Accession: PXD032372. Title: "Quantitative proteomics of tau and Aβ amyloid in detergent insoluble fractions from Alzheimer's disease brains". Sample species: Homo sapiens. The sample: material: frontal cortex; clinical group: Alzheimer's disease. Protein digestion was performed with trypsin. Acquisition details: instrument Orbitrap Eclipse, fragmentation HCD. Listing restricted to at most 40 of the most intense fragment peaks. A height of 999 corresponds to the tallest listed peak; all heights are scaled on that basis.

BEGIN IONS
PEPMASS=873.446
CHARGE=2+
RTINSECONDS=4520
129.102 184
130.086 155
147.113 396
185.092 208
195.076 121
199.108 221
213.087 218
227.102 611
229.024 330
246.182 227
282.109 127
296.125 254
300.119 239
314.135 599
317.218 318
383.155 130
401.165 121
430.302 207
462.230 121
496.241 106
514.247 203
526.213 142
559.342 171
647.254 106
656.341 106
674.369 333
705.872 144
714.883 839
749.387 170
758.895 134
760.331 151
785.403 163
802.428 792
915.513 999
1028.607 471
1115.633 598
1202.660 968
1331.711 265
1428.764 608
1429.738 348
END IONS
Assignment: ETSPESSLIQDEIAVK
Estimated probability: 99%
PTMs: none; Molecular formula: C74H124N18O30; Intensity explained: 84%; Bonds covered: 13 of 15; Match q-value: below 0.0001; From protein: Microtubule-associated protein 2 (MAP2, P11137); Position in protein: 1153-1168; Species: Homo sapiens
Fragment assignments: [(129.102, "y1-H2O"), (130.086, "y1-NH3"), (147.113, "y1"), (185.092, "int(SP)"), (199.108, "int(PE-CO)"), (213.087, "b2-H2O"), (227.102, "int(PE)"), (246.182, "y2"), (296.125, "int(SPE-H2O)"), (300.119, "b3-H2O"), (314.135, "int(SPE)"), (317.218, "y3"), (401.165, "int(SPES)"), (430.302, "y4"), (526.213, "b5-H2O"), (559.342, "y5"), (674.369, "y6"), (705.872, "y13-H2O++"), (714.883, "y13++"), (749.387, "y14-H2O++"), (785.403, "y7-NH3"), (802.428, "y7"), (915.513, "y8"), (1028.607, "y9"), (1115.633, "y10"), (1202.660, "y11"), (1331.711, "y12"), (1428.764, "y13")]